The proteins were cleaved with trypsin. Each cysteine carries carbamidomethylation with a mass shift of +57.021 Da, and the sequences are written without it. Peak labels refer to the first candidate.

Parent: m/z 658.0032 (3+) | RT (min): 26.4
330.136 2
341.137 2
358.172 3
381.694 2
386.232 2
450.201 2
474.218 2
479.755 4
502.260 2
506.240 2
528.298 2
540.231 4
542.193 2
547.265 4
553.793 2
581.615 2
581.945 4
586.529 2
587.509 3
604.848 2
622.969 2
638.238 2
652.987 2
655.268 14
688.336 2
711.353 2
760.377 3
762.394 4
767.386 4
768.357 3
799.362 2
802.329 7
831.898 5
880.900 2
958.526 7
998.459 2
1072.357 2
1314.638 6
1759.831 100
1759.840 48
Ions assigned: y5 = 547.265, y7 +SK = 762.394, y7(2+) = 381.694, y9 +PV = 958.526, y9(2+) = 479.755, y14(2+) = 767.386, y15(2+) +E = 831.898, y16 +P = 1759.840, internal SKEE = 474.218, internal PENQAD = 655.268
Proposed peptide: IVPENQADFPVSKEEAAK
Confidence in the match: 90%
Alternatives: -
Formula: C87H138N22O30; Intensity explained: 35%; Backbone bonds with an ion: 6 of 17; Order not fixed by the main ion series: I1-V2, N5-F9, P10-V11, S12-K13, E14-K18